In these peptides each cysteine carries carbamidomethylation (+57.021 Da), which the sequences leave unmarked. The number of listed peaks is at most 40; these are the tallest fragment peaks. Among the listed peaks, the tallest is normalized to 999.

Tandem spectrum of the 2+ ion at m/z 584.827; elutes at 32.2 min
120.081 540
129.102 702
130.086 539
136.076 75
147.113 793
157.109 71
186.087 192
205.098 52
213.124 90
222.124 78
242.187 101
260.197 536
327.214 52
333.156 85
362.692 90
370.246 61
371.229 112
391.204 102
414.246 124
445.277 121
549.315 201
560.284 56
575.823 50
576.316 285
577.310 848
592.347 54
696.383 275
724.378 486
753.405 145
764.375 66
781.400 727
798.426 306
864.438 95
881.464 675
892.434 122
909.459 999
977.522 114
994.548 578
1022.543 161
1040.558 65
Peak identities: 147.113: y1 +K, 260.197: y2 +L, 445.277: y4 +GQ, 592.347: y5 +F, 327.214: b3 +RGI, 414.246: b4 +S, 577.310: b5 +Y, 724.378: b6 +F, 362.692: b6^2, 781.400: b7 +G, 391.204: b7^2, 909.459: b8 +Q, 1022.543: b9 +L, 129.102: y1-H2O, 130.086: y1-NH3, 242.187: y2-H2O, 370.246: y3-H2O, 371.229: y3-NH3, 560.284: b5-NH3, 764.375: b7-NH3, 892.434: b8-NH3, 549.315: a5, 696.383: a6, 753.405: a7, 881.464: a8, 994.548: a9, 575.823: precursor-H2O^2, 576.316: precursor-NH3^2, 186.087: internal-GQ, 205.098: internal-FG, 333.156: internal-FGQ, 120.081: imm(F), 136.076: imm(Y)
Hits:
- RGISYFGQLK [firm]
Explained intensity: 92% | Backbone bonds with an ion: 7 of 9 | Order not fixed by the main ion series: R1-I3

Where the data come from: The sample: run type: standard. The method of fragmentation was HCD. Origin: chemical peptide synthesis.